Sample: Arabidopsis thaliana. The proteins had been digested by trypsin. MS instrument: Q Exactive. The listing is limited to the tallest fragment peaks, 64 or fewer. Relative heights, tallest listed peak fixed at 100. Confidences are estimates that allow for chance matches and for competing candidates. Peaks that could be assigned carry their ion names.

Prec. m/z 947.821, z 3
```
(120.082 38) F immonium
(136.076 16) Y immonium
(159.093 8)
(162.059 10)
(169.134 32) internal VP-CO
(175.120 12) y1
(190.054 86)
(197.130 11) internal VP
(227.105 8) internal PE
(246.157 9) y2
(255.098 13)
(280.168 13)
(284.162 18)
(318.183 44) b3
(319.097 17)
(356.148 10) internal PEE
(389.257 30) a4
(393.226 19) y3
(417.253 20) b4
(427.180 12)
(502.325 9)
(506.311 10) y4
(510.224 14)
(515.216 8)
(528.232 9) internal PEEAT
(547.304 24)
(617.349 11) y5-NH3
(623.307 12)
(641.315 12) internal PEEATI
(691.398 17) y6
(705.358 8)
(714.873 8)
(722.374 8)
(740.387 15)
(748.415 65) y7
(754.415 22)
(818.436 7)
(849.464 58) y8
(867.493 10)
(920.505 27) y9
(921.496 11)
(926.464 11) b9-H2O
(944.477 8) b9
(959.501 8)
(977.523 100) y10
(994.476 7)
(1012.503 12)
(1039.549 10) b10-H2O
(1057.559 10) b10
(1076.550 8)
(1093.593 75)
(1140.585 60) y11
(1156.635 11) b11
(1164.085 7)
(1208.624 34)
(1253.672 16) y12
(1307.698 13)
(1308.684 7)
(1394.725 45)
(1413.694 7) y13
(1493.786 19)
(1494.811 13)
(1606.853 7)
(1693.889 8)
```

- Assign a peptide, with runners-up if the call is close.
  1. IGFVPEEATIVGNTC(+57.02)LYGATGGQIFAR	0.99

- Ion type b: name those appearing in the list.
  b3, b4, b9, b10 and b11.